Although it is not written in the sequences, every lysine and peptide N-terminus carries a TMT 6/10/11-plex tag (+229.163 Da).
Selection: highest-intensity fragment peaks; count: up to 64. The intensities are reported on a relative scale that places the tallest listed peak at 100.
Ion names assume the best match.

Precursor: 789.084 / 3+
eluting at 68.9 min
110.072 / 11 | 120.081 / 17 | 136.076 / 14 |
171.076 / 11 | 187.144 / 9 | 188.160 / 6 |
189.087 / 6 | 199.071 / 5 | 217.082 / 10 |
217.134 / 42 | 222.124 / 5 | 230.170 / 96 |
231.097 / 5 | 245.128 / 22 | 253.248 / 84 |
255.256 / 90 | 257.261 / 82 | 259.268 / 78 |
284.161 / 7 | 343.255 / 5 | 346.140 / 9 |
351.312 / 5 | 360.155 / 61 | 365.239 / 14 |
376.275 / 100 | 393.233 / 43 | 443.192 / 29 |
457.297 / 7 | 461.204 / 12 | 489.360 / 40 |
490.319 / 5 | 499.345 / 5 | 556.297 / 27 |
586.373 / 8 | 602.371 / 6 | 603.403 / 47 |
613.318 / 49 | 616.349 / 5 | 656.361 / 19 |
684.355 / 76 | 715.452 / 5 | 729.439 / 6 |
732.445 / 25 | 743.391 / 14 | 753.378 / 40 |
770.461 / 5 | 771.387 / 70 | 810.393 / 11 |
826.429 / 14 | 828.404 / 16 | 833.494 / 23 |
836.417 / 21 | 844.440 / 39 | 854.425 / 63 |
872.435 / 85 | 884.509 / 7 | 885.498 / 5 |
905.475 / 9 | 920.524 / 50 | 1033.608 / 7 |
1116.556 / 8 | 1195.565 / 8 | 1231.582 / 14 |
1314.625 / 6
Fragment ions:
120.081	imm. F
136.076	imm. Y
171.076	internal-ST-18
189.087	internal-ST
199.071	internal-DT-18
217.082	internal-DT
217.134	internal-PF-28
230.170	intact tag
231.097	internal-TE
245.128	internal-PF
360.155	internal-PFD
365.239	a1
376.275	y1
393.233	b1
461.204	internal-TPFD
489.360	y2
556.297	b2
586.373	y3-17
603.403	y3
613.318	b3
656.361	a4
684.355	b4
732.445	y4
743.391	a5
753.378	b5-18
771.387	b5
833.494	y5
844.440	a6
854.425	b6-18
872.435	b6
905.475	y15(2+)
920.524	y6
1033.608	y7
1116.556	b8
1231.582	b9
1314.625	b10-18
Possible identities:
#1 YYGASTPFDTLSTENLK (confidence 0.99)
Chemical formula: C102[13C]8H167N21[15N]2O34
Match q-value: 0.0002
Protein: Serine protease eda2 (KIW84_042964, A0A9D4XE43)
Measured neutral mass: 2364.230 Da
Residues whose order the peaks leave open: P7-F8

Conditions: Species of origin: Lathyrus oleraceus subsp. oleraceus. The sample: material: seed protein isolate. Proteolysis was carried out with trypsin. The mass spectrometer used for acquisition was Q Exactive.